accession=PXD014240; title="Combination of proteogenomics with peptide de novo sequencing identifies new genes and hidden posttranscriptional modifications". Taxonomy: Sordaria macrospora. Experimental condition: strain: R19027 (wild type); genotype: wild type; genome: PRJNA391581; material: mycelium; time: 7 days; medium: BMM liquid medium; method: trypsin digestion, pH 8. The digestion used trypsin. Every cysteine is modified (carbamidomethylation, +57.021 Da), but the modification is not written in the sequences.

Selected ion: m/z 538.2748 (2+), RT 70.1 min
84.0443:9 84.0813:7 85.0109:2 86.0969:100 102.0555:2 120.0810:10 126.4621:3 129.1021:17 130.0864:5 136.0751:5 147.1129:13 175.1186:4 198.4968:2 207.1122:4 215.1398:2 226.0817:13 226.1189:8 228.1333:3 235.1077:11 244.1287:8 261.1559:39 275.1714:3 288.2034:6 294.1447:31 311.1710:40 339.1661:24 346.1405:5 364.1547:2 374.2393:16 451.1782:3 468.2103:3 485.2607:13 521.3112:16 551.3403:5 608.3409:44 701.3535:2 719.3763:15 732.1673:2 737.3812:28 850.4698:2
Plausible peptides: {"[Gln->pyro-Glu]-QNIESFLNK": "99%"}
PTMs: cyclisation to pyroglutamate on the N-terminus
Molecular formula: C48H74N12O16
From protein: Protein transport protein SEC24 (SMACR_03493, A0A8S8ZGI0)
Location: 435-443
Precursor neutral mass: 1074.535 Da
Stretches of unproven order: Q1-N2
Ions assigned:
84.0443 9 a1
84.0813 7 immonium K-NH3
85.0109 2 ?
86.0969 100 immonium L/I
102.0555 2 immonium E
120.0810 10 immonium F
126.4621 3 ?
129.1021 17 y1-H2O
130.0864 5 y1-NH3
136.0751 5 ?
147.1129 13 y1
175.1186 4 ?
198.4968 2 ?
207.1122 4 internal SF-CO
215.1398 2 ?
226.0817 13 b2
226.1189 8 ?
228.1333 3 internal NI
235.1077 11 internal SF
244.1287 8 y2-NH3
261.1559 39 y2
275.1714 3 ?
288.2034 6 ?
294.1447 31 ?
311.1710 40 a3
339.1661 24 b3
346.1405 5 ?
364.1547 2 ?
374.2393 16 y3
451.1782 3 b4-NH3
468.2103 3 b4
485.2607 13 ?
521.3112 16 y4
551.3403 5 ?
608.3409 44 y5
701.3535 2 ?
719.3763 15 y6-H2O
732.1673 2 ?
737.3812 28 y6
850.4698 2 y7